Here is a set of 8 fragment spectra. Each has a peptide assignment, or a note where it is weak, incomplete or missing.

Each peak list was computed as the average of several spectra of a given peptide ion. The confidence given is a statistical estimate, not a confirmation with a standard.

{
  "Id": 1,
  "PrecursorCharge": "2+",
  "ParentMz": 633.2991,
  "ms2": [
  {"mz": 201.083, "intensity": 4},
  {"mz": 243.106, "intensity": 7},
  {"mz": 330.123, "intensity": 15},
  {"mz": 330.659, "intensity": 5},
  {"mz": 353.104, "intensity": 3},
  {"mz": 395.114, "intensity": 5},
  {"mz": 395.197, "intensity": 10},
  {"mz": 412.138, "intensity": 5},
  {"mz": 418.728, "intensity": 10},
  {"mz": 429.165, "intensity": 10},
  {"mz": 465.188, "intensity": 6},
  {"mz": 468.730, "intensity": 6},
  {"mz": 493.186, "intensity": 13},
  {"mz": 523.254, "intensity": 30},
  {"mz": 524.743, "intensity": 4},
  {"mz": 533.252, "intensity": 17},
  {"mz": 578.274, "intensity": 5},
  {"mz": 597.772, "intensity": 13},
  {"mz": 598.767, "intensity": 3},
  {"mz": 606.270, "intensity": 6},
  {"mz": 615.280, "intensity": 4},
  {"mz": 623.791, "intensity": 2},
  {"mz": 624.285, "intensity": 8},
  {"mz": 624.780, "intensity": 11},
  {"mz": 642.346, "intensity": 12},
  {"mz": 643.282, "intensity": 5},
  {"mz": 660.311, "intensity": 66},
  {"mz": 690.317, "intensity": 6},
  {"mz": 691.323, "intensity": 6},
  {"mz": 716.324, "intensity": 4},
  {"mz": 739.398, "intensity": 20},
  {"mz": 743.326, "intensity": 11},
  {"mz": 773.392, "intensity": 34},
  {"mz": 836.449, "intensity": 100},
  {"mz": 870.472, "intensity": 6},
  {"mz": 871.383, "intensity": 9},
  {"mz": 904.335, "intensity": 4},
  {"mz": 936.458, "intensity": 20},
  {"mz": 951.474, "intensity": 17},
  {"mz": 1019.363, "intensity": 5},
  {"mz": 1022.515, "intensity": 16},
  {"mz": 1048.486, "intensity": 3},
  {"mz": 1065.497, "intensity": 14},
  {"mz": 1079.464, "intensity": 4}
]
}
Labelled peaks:
395.20 → y3 +YGR
523.25 → y4 +Q
660.31 → y5 +H
330.66 → y5(2+)
773.39 → y6 +L
936.46 → y7 +Y
468.73 → y7(2+)
1065.50 → y8 +E
533.25 → y8(2+)
597.77 → y9(2+) +E
201.08 → b2 +AE
330.12 → b3 +E
493.19 → b4 +Y
606.27 → b5 +L
743.33 → b6 +H
871.38 → b7 +Q
643.28 → y5-NH3
524.74 → y8-NH3(2+)
465.19 → a4
578.27 → a5
624.29 → p-H2O(2+)
624.78 → p-NH3(2+)
Match: AEEYLHQYGR (99%)

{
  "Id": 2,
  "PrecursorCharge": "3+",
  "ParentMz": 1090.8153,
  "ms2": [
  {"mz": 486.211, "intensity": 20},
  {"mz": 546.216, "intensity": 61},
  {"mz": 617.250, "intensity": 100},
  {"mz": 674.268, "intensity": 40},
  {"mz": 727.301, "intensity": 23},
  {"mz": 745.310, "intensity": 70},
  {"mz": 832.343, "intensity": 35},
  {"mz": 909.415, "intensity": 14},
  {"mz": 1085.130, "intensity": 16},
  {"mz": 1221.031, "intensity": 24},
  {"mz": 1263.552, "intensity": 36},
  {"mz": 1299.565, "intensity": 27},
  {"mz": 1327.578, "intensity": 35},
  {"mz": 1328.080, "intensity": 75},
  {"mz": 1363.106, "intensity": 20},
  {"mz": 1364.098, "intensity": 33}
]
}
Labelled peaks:
909.42 → y17(2+)
1263.55 → y25(2+)
1327.58 → y27(2+) +GA
1363.11 → y28(2+) +A
546.22 → b5
617.25 → b6 +A
674.27 → b7 +G
745.31 → b8 +A
832.34 → b9 +S
727.30 → b8-H2O
1085.13 → p-NH3(3+)
1328.08 → y27(2+) M+1
Match: AMDDLAGASSSSSMAAAASSDPSHGWQTVSYPK (60%)

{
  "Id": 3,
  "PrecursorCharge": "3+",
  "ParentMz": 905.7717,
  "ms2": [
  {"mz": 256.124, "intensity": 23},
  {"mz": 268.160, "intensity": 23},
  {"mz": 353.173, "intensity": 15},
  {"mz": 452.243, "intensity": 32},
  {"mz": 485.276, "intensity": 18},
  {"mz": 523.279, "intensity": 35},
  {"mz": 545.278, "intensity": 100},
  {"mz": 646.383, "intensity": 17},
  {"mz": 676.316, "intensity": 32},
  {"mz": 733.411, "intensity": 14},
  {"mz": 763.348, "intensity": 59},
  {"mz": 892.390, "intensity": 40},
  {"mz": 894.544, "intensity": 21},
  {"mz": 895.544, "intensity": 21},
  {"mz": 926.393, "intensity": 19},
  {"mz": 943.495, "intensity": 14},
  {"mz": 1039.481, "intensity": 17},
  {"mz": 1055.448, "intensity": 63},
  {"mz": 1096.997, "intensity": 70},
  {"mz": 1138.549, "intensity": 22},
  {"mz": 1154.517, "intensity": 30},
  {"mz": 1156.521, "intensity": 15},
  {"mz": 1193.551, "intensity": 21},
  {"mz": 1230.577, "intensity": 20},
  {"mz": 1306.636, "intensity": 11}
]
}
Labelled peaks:
545.28 → y4
676.32 → y5 +M
763.35 → y6 +S
892.39 → y7 +E
1055.45 → y8 +Y
1154.52 → y9 +V
1097.00 → y19(2+)
1230.58 → y22(2+) +PVA
256.12 → b3 +[Acetyl]-AAA
353.17 → b4 +P
452.24 → b5 +V
523.28 → b6 +A
268.16 → internal APV
Match: [Acetyl]-AAAPVAPPLASTDDEIVYESMPC[Carbamidomethyl]IR (90%)

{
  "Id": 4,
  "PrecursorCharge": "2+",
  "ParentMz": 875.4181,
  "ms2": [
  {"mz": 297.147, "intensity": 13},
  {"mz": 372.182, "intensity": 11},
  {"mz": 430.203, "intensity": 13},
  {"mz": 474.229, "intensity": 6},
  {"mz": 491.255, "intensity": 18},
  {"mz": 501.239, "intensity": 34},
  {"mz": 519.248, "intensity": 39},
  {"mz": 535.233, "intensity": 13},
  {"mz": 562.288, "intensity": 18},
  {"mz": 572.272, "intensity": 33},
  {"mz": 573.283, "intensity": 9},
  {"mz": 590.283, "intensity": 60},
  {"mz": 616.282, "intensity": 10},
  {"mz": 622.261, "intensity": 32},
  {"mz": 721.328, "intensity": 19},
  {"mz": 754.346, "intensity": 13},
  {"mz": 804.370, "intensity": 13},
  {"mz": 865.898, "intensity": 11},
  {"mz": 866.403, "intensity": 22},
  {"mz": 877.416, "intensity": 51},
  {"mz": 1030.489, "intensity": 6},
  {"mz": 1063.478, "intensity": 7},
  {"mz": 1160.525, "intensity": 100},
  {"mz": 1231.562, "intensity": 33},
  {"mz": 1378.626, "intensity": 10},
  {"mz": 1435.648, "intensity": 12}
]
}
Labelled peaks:
535.23 → y5
622.26 → y6 +S
721.33 → y7 +V
1063.48 → y10 +DNI
1160.53 → y11 +P
1231.56 → y12 +A
616.28 → y12(2+)
1378.63 → y13 +F
1435.65 → y14 +G
804.37 → y16(2+) +TA
372.18 → b5
519.25 → b6 +F
590.28 → b7 +A
501.24 → b6-H2O
572.27 → b7-H2O
491.26 → a6
562.29 → a7
866.40 → p-H2O(2+)
573.28 → b7-H2O M+1
Match: AATAGFAPDNIVSESGDK (99%)

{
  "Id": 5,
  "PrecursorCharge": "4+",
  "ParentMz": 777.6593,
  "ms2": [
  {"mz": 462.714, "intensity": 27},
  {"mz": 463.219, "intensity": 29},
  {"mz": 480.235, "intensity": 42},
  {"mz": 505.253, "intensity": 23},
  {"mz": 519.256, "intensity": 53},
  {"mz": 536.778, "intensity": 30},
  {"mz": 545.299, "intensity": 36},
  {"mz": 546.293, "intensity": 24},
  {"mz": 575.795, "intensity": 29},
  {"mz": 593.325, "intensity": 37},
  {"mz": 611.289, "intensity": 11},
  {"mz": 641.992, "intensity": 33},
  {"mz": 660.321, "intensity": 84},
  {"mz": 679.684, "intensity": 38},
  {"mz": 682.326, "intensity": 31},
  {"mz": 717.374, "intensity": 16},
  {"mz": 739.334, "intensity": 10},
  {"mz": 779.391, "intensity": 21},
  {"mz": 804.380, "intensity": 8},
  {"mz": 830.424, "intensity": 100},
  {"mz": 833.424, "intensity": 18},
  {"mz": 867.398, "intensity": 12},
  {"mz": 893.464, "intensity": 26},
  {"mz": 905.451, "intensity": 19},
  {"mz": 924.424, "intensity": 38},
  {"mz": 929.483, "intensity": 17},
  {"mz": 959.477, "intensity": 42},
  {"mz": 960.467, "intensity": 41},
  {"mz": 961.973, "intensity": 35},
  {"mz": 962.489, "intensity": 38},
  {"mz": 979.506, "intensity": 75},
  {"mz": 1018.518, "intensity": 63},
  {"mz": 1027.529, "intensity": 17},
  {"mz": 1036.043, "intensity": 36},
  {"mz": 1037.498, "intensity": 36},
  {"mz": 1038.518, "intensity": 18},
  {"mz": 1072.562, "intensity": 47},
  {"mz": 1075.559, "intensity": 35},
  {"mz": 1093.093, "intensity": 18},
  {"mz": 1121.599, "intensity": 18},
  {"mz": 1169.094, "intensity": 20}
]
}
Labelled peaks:
545.30 → y4
660.32 → y5 +D
830.42 → y7 +GL
959.48 → y8 +E
480.24 → y8(2+)
1072.56 → y9 +L
536.78 → y9(2+)
593.33 → y10(2+) +I
893.46 → y15(2+)
979.51 → y17(2+) +TA
1036.04 → y18(2+) +I
611.29 → b6
682.33 → b7 +A
739.33 → b8 +G
867.40 → b9 +Q
924.42 → b10 +G
462.71 → b10(2+)
1037.50 → b11 +L
519.26 → b11(2+)
575.80 → b12(2+) +I
905.45 → b18(2+)
961.97 → b19(2+) +I
1018.52 → b20(2+) +I
1027.53 → y18-NH3(2+)
463.22 → b10(2+) M+1
546.29 → y4 M+1
960.47 → y8 M+1
962.49 → b19(2+) M+1
1038.52 → b11 M+1
Match: AHASMLAGQGLITATDRDIILEGLDQIER (99%)

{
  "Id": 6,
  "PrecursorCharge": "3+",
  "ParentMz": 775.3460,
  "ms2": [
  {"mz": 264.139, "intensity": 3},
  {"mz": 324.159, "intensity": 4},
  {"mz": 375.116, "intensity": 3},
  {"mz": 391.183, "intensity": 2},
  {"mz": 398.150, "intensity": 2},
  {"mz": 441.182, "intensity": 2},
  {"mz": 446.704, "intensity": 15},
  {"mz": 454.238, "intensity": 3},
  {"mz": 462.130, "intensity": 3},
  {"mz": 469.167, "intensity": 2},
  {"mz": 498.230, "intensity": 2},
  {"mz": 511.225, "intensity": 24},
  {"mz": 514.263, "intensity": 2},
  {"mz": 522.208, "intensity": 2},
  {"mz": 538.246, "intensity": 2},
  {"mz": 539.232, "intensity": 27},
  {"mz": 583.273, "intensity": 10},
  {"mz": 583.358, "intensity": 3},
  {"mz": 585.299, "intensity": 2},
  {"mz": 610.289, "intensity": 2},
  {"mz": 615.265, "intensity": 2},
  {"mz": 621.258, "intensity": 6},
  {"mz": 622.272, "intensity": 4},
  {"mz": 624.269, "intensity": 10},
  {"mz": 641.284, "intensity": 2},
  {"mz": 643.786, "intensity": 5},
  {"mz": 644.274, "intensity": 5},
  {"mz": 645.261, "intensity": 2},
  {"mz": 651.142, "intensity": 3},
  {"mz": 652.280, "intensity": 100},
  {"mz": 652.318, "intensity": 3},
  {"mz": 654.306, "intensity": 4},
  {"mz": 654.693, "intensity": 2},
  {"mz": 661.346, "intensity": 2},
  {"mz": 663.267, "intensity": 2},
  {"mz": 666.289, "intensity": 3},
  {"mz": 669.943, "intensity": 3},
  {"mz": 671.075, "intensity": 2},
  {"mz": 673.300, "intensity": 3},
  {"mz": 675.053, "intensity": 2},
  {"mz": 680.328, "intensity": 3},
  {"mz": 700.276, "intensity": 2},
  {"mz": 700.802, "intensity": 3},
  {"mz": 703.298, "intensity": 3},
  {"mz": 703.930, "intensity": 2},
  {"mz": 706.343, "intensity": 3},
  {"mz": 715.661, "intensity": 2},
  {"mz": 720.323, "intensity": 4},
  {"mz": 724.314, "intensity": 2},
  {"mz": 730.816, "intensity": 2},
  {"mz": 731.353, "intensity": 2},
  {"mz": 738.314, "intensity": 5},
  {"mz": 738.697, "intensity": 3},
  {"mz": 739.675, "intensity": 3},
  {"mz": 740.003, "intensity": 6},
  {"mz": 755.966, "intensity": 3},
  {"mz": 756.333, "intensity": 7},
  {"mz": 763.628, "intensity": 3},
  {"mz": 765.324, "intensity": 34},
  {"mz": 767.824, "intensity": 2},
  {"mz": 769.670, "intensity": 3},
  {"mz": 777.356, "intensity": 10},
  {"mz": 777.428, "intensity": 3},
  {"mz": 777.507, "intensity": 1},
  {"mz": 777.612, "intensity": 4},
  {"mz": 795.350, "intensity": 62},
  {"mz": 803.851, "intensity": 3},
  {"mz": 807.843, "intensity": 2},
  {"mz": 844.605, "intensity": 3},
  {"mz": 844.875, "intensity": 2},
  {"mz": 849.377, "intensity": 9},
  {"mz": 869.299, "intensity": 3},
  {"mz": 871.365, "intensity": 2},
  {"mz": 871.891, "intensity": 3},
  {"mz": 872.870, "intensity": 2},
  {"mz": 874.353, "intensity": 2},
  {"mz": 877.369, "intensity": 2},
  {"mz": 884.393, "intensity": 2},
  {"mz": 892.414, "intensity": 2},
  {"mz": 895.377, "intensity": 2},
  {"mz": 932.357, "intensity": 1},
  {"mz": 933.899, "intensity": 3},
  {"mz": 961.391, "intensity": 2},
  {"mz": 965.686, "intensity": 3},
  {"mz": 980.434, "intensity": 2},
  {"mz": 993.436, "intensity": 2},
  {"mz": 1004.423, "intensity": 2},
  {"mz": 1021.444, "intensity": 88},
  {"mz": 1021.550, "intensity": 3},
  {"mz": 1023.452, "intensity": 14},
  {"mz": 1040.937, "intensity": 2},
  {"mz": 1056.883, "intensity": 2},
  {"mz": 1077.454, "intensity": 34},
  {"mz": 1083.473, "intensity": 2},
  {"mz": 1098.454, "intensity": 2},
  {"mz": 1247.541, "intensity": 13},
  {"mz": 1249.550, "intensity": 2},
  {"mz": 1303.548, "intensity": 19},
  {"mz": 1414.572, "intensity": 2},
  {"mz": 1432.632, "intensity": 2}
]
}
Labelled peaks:
391.18 → y3 +EDK
621.26 → y5 +TE
720.32 → y6 +V
849.38 → y7 +E
1077.45 → y9 +PM
539.23 → y9(2+)
1303.55 → y11 +PE
652.28 → y11(2+)
765.32 → y13(2+) +PE
871.37 → y15(2+) +PD
454.24 → b4
583.27 → b5 +E
680.33 → b6 +P
795.35 → b7 +D
892.41 → b8 +P
446.70 → b8(2+)
1021.44 → b9 +E
511.23 → b9(2+)
1247.54 → b11 +PE
624.27 → b11(2+)
738.31 → b13(2+) +PM
703.30 → y6-NH3
1414.57 → y12-H2O
756.33 → y13-H2O(2+)
777.36 → b7-H2O
1004.42 → b9-NH3
615.27 → b11-H2O(2+)
993.44 → a9
769.67 → p-NH3(3+)
622.27 → y5 M+1
Match: AREPEPDPEPEPMEVTEEDK (99%)

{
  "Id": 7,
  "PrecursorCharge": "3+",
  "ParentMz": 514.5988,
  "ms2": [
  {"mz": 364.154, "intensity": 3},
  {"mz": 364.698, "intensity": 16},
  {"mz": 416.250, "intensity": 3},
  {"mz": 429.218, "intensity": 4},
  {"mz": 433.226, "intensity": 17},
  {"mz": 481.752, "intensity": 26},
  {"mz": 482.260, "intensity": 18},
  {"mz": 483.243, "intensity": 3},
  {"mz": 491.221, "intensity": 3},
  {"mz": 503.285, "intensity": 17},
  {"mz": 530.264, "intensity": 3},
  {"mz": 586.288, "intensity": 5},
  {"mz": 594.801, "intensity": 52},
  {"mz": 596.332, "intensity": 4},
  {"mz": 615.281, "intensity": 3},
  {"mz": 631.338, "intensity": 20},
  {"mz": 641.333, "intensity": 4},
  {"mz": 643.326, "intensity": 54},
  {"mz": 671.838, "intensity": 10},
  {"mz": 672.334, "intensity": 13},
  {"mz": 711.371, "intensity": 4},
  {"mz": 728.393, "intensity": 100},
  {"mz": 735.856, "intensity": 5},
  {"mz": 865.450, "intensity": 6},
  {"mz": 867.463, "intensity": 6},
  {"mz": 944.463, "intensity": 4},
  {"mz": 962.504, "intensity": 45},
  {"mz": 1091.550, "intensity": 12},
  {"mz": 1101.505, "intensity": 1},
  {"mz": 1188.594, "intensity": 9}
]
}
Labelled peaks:
416.25 → y4
503.29 → y5 +S
631.34 → y6 +Q
728.39 → y7 +P
364.70 → y7(2+)
865.45 → y8 +H
433.23 → y8(2+)
962.50 → y9 +P
481.75 → y9(2+)
1091.55 → y10 +E
1188.59 → y11 +P
594.80 → y11(2+)
643.33 → y12(2+) +P
671.84 → y13(2+) +G
735.86 → y15(2+) +GA
711.37 → y7-NH3
586.29 → y11-NH3(2+)
364.15 → internal EPH
483.24 → internal PQSVA
482.26 → y9(2+) M+1
672.33 → y13(2+) M+1
Match: AGAGPPEPHPQSVAAR (99%)

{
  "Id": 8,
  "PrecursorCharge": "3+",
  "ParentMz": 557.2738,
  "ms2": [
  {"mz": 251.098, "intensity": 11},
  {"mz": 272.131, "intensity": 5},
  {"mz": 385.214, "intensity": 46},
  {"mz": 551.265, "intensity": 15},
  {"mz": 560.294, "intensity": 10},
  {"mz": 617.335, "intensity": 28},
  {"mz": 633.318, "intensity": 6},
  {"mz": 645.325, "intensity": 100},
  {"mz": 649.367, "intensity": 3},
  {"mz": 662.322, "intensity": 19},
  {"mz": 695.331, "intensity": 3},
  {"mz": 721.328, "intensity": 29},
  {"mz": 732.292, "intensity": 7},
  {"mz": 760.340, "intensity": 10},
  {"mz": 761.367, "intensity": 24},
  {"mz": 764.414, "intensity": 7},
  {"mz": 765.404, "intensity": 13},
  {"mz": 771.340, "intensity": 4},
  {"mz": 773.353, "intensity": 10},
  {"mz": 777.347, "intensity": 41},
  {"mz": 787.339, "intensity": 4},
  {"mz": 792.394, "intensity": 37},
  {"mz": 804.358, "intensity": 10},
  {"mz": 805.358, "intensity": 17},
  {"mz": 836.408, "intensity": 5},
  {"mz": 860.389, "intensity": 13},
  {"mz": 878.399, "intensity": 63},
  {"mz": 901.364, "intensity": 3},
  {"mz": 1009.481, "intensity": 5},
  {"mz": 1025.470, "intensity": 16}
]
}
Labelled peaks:
662.32 → y5
777.35 → y6 +D
878.40 → y7 +T
1025.47 → y8 +F
272.13 → b2 +DR
385.21 → b3 +L
645.33 → b5 +PY
792.39 → b6 +F
860.39 → y7-H2O
617.34 → a5
551.27 → p-H2O(3+)
Match: DRLPYFTDEEKEK (99%)

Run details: Origin (species): Zea mays. Dissociation method: CID.